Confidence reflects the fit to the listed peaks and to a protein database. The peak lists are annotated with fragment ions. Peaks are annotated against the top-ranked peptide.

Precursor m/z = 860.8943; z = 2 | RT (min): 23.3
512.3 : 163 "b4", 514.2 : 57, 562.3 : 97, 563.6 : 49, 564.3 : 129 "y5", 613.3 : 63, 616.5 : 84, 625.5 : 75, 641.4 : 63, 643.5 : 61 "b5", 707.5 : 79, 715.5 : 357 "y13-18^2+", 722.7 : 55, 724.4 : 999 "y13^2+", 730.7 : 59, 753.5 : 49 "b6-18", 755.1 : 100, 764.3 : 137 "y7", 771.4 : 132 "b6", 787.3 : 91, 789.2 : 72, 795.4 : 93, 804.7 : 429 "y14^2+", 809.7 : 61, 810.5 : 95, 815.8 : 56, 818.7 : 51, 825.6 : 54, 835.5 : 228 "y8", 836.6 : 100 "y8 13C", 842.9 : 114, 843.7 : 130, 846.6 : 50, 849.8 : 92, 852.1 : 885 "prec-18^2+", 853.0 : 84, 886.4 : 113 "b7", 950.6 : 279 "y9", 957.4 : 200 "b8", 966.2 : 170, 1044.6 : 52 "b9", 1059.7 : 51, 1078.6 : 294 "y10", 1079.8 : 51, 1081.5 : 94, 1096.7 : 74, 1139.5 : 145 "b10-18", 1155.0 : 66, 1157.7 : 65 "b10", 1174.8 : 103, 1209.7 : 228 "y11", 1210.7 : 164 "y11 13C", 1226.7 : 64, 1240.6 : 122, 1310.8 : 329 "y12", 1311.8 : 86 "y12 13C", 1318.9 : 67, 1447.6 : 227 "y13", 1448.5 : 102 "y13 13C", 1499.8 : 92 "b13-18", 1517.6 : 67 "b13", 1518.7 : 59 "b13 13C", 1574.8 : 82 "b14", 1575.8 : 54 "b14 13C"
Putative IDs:
1. IC(+57.02)HTMQDASLC(+57.02)SLGK - 99%
Modifications: carbamidomethylation on C2 and carbamidomethylation on C11 | Monoisotopic mass: 1719.7742 Da | Error: -0.1 ppm | Bond coverage: 12 of 14 | Residues the ladder does not order: C11-L13

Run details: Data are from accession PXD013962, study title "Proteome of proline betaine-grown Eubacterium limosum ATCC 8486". Taxonomy: Eubacterium limosum. Recorded for this sample: strain: ATCC 8486; material: cells; medium: defined medium with 50 mM proline betaine; treatment: growth substrate proline betaine. The protein sample was treated with trypsin for digestion. Instrument of acquisition: Orbitrap Fusion. Fragment m/z values are accurate only to about 0.5.